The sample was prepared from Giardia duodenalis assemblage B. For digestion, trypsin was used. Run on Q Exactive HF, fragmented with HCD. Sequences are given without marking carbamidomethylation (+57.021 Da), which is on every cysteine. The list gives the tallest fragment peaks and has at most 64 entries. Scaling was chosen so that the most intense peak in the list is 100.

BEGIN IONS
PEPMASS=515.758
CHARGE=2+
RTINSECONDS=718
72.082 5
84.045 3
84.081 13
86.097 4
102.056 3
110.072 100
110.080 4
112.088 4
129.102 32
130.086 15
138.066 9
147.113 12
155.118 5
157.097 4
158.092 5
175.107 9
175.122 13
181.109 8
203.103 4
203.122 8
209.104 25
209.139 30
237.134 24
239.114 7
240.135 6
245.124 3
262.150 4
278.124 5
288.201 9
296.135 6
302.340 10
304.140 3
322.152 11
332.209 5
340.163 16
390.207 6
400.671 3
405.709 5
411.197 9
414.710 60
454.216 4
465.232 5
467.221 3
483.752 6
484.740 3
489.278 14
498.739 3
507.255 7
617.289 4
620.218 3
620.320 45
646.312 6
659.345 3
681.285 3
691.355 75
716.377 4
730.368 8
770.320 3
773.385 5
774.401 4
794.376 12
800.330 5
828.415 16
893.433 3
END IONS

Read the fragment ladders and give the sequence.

The precursor's neutral mass is 1029.501 Da, given m/z 515.758 and charge 2+.

y-ion series, C-terminus onward, starting at 19.018 (water plus a proton):
y1 175.122: +156.104 = R
y2 262.150: +87.028 = S
y3 390.207: +128.057 = Q
y4 489.278: +99.071 = V
y5 620.320: +131.042 = M
y6 691.355: +71.035 = A
y7 828.415: +137.060 = H
From the last y ion to the whole peptide (MH+): 202.09 = a gap consistent with A + M, or T + T

b ladder, read from the N-terminal end, beginning with a proton (1.007):
b2 203.103: +202.096 = a gap consistent with A + M, or T + T
b3 340.163: +137.060 = H
b4 411.197: +71.034 = A

So far the sequence reads (202.096 Da)HAMVQSR, with masses in place of the unread parts.

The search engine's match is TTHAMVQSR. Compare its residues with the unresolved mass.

TT accounts for the 202.096 gap (calc. 202.095).
The whole peptide comes to 1029.503 Da, against 1029.501 measured.

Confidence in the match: very strong
Fragment matches: y1 +R = 175.122, y2 +S = 262.150, y3 +Q = 390.207, y4 +V = 489.278, y5 +M = 620.320, y6 +A = 691.355, y7 +H = 828.415, y7(2+) = 414.710, y8(2+) +T = 465.232, b2 +TT = 203.103, b3 +H = 340.163, b4 +A = 411.197, y1-17 = 158.092, y2-17 = 245.124, y7-18(2+) = 405.709, b3-18 = 322.152, a2 = 175.107, internal-HA-28 = 181.109, internal-HA = 209.104, internal-TH = 239.114, imm(V) = 72.082, imm(Q-17) = 84.045, imm(H) = 110.072, imm(R-17) = 112.088